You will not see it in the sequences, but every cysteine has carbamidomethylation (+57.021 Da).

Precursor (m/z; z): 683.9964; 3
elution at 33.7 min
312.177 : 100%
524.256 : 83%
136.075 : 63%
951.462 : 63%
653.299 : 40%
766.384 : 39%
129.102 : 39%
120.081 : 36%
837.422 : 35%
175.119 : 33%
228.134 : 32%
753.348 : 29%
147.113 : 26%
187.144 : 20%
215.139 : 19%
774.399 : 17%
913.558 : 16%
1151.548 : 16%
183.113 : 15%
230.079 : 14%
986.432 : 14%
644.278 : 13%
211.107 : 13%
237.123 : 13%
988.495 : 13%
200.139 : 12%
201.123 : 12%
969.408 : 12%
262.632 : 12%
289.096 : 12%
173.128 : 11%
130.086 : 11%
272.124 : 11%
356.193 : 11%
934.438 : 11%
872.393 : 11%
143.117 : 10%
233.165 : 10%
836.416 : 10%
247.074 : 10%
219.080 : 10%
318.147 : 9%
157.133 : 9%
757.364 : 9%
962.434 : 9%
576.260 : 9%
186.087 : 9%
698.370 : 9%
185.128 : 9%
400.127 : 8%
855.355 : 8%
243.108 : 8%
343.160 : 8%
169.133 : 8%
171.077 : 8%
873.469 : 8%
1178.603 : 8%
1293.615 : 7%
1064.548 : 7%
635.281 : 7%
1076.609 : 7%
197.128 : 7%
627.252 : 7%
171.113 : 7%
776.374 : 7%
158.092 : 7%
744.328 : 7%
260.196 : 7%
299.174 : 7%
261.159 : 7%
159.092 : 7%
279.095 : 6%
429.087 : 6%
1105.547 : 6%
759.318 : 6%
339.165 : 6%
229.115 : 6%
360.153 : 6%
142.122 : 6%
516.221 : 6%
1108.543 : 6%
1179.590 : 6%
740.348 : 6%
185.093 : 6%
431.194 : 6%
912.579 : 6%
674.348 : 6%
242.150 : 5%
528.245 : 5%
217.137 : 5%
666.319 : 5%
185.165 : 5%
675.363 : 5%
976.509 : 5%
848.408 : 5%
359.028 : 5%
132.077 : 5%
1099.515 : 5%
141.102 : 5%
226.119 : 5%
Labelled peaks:
m/z 175.12: y1 +R
m/z 312.18: y2 +H
m/z 524.26: y4 +PD
m/z 262.63: y4++
m/z 653.30: y5 +E
m/z 766.38: y6 +L
m/z 837.42: y7 +A
m/z 951.46: y8 +N
m/z 1064.55: y9 +I
m/z 1293.62: y11 +DN
m/z 228.13: b2 +LN
m/z 356.19: b3 +Q
m/z 516.22: b4 +C
m/z 644.28: b5 +Q
m/z 757.36: b6 +L
m/z 872.39: b7 +D
m/z 986.43: b8 +N
m/z 1099.52: b9 +I
m/z 158.09: y1-NH3
m/z 635.28: y5-H2O
m/z 318.15: y5-H2O++
m/z 934.44: y8-NH3
m/z 211.11: b2-NH3
m/z 339.17: b3-NH3
m/z 627.25: b5-NH3
m/z 855.36: b7-NH3
m/z 969.41: b8-NH3
m/z 200.14: a2
m/z 157.13: internal AL-CO
m/z 185.13: internal AL
m/z 186.09: internal NA
m/z 230.08: internal DN
m/z 242.15: internal QL
m/z 243.11: internal NQ
m/z 289.10: internal QC
m/z 343.16: internal LDN
Possible peptides:
#1 LNQCQLDNINALEPDHR - very strong
PTMs: only the fixed ones; Formula: C84H136N28O30S; Calculated monoisotopic mass: 2048.9698 Da; Mass error: -1.2 ppm; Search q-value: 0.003; Order taken from the database: L1-N2, P14-D15

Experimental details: Enzymatic digestion was performed using trypsin. MS instrument: Q Exactive HF | fragmentation: HCD.